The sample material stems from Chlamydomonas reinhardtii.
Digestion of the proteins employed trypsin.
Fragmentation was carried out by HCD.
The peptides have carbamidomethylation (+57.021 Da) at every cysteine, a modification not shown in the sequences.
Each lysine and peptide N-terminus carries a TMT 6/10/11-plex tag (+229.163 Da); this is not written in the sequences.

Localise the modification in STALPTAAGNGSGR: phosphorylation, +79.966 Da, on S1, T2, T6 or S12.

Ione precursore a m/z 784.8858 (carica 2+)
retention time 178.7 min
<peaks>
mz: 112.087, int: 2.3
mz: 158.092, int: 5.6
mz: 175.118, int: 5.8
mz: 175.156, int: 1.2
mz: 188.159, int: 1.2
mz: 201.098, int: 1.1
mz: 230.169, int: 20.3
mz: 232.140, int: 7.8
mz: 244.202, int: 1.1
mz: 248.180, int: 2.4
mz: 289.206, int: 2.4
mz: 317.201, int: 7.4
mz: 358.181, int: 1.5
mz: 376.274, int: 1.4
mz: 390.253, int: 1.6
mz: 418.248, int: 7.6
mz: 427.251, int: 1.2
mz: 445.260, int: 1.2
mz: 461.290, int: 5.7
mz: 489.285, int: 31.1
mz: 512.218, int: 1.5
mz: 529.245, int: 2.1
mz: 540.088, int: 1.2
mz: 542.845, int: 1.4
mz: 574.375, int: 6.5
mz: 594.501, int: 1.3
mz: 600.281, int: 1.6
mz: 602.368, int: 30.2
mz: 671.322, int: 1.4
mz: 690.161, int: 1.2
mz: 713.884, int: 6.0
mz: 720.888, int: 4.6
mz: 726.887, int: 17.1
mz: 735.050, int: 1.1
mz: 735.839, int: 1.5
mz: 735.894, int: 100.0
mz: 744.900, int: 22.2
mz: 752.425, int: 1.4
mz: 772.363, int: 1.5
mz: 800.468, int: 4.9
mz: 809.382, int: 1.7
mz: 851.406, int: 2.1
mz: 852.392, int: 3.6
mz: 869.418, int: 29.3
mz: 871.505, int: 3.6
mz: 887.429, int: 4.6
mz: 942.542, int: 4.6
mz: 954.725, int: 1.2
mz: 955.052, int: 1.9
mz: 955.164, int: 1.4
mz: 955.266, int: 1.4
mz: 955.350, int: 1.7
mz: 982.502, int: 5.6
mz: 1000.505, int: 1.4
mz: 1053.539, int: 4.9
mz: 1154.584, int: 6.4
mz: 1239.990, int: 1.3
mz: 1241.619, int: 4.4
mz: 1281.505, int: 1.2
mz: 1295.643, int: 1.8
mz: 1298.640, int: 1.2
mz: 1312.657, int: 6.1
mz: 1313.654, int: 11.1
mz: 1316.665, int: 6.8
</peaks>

The site of modification is S12; the peptide is STALPTAAGNGS[+79.9663]GR. Ion evidence (b6 at 800.468, b7 at 871.505 and b8 at 942.542) fits S12, not T6. Checked against b2 at 418.248, b3 at 489.285 and b4 at 602.368: S12 fits, no fit for T2. The ion evidence from b2 at 418.248, b3 at 489.285 and b4 at 602.368 matches a modified S12 and not a modification on S1.

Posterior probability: 99%
Fragment ions:
- precursor-98^2, 735.894
- b3, 489.285
- b4, 602.368
- y10-98, 869.418
- intact tag, 230.169
- y2, 232.140
- b2, 418.248
- b1, 317.201
- a4, 574.375
- y13-98, 1154.584
- y1, 175.118
- a3, 461.290
- y11-98, 982.502
- y1-17, 158.092
- y12-98, 1053.539
- b6, 800.468
- b8, 942.542
- b7, 871.505
- a1, 289.206
- Imm-R-17, 112.087
- y6-98, 529.245
- y7-98, 600.281
- a2, 390.253
- y9-98, 772.363
- y4-98, 358.181
- y8-98, 671.322